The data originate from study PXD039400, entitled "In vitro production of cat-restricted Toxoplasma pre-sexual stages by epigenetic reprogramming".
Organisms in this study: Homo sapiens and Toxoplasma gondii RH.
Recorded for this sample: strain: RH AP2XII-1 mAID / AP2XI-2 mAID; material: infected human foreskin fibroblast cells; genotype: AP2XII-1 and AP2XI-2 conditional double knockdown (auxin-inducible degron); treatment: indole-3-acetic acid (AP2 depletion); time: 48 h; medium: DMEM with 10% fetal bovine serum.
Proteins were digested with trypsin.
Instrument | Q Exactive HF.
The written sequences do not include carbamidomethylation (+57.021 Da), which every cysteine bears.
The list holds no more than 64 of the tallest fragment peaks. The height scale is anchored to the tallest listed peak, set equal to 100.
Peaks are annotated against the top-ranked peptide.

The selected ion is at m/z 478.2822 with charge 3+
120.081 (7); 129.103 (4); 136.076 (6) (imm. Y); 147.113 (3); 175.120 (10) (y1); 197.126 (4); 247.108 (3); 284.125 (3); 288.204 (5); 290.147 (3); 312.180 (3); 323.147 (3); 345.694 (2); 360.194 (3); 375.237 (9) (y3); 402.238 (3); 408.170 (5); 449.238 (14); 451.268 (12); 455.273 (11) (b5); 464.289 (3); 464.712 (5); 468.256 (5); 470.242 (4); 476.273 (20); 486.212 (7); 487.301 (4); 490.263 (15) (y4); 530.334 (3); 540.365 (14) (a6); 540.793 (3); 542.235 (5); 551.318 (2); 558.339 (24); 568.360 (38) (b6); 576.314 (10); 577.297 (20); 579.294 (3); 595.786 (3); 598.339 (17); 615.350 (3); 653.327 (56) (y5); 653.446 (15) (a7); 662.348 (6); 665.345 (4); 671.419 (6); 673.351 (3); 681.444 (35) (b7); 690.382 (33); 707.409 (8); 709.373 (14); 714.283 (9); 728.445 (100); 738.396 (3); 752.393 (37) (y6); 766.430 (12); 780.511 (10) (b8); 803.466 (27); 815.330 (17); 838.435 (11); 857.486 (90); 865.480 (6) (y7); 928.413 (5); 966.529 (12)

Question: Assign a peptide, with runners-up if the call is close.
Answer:
- RAVGALLVYDVTR (almost certain)
Further peaks fit a co-eluting peptide: GHQYPAVLLLTGDHDDR [z=4] - y2 290.147, b3 323.147, b4 486.212, y4 542.235, y6 714.283, y7 815.330, y8 928.413